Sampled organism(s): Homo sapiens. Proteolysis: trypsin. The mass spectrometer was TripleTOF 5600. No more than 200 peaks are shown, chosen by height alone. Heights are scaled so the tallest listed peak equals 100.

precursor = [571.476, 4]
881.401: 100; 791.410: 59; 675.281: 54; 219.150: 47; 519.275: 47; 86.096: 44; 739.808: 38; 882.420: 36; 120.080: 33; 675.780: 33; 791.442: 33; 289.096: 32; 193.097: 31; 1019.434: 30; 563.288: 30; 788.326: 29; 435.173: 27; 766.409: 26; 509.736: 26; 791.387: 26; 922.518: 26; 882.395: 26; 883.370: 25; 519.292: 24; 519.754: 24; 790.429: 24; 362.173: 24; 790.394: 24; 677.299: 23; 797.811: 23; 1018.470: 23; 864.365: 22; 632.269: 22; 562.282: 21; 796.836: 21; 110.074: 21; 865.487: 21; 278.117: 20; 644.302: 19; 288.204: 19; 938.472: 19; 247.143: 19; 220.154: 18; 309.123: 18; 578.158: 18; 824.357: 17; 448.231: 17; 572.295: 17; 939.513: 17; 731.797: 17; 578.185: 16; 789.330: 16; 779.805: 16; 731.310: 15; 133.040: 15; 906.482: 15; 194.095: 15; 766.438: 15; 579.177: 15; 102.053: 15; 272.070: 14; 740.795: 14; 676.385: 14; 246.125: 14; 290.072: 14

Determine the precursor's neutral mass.
Using (m/z − 1.00728) × 4, the mass is 2281.875 Da.

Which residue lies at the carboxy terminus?
Arginine, i.e. R.

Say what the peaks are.
  288.204 y2+
  448.231 y3+
  562.282 y4+
  677.299 y5+
  824.357 y6+
  881.401 y7+
  1018.470 y8+
  509.736 y8++
  675.281 y11++
  739.808 y12++
  796.836 y13++
  289.096 b3+
  864.365 y7-NH3+
  788.326 y13-NH3++
  86.096 Imm-L/I
  110.074 Imm-H
  120.080 Imm-F
  675.780 y11++ isotope

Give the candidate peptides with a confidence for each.
1. AGC[Carbamidomethyl]EC[Carbamidomethyl]LNESDEHGFDNC[Carbamidomethyl]LR	confident, 99%

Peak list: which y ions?
y2, y3, y4, y5, y6, y7, y8, y11, y12 and y13.

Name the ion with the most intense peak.
That's y7+ at m/z 881.401, in other words the last 7 residues (GFDNCLR), charge 1+.

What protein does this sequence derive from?
Thioredoxin-like protein 1 (TXNL1, O43396), residues 133 to 151.